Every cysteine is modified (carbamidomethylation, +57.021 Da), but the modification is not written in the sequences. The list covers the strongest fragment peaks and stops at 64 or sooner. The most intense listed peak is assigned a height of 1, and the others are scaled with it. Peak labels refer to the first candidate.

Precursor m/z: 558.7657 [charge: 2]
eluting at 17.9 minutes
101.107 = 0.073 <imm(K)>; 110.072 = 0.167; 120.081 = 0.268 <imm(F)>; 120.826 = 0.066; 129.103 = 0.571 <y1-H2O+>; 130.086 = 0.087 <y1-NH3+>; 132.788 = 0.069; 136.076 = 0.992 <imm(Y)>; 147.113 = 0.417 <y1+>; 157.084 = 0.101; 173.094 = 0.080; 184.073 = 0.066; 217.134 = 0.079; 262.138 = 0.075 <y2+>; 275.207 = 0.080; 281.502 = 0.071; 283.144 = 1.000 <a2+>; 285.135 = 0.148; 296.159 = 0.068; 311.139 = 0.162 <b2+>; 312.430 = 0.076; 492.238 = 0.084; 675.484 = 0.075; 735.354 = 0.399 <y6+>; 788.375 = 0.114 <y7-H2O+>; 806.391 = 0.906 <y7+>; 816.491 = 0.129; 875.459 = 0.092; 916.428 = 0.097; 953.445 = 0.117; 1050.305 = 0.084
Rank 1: YFAN(deam)KETDK [confident, 99%]
Precursor error: +3.0 ppm
Explained intensity: 74%
Bonds covered: 4 of 8
Taxon: Homo sapiens
Precursor neutral mass: 1115.517 Da
Order taken from the database: Y1-F2, N4-T7

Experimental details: This one is from Homo sapiens. Experimental condition: material: cell line. Digestion: trypsin. Fragmentation was done with HCD.